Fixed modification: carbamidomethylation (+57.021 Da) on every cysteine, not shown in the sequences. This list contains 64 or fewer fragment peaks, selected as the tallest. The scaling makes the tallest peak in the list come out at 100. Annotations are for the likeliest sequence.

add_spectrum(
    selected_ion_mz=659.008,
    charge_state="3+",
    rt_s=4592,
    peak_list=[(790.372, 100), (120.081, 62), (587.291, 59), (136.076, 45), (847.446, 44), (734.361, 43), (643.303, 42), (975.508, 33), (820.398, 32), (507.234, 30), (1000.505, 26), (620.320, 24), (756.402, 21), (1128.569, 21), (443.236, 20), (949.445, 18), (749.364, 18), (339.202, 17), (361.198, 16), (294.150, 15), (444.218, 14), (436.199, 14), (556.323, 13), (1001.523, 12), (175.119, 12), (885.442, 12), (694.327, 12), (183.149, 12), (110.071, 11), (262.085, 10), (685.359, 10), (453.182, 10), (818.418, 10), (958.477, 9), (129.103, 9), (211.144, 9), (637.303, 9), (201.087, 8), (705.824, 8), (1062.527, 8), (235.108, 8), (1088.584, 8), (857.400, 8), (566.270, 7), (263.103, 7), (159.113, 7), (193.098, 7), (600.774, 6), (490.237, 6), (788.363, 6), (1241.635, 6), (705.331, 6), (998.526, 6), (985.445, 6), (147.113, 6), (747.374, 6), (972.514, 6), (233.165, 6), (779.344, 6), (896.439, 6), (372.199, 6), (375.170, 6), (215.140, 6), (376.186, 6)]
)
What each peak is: 175.119 y1 +R, 361.198 y2 +W, 490.237 y3 +E, 587.291 y4 +P, 294.150 y4++, 734.361 y5 +F, 847.446 y6 +L, 975.508 y7 +Q, 1088.584 y8 +L, 643.303 b5, 790.372 b6 +F, 444.218 b7++ +P, 1000.505 b8 +L, 1128.569 b9 +Q, 1241.635 b10 +L, 958.477 y7-NH3, 972.514 a8, 183.149 int(PL-CO), 211.144 int(PL), 235.108 int(DF-CO), 263.103 int(DF), 339.202 int(PLQ), 120.081 immonium F
Top candidate: RELEDFPLQLFPEWR, 99%
Modifications: none
Calculated monoisotopic mass: 1973.9999 Da
Intensity explained: 55%
Bond coverage: 10 of 14
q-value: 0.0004
Observed mass: 1974.002 Da
Termini: one end was not made by the enzyme
Order not shown by the fragments: R1-D5

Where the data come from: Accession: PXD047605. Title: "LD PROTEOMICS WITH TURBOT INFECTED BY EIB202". Material from Scophthalmus maximus was analysed. Sample details: material: liver lipid droplets; time: 48 hours post-injection; treatment: PBS injection (control). Cleavage enzyme: trypsin. Mass spectrometer Q Exactive HF, fragmentation HCD.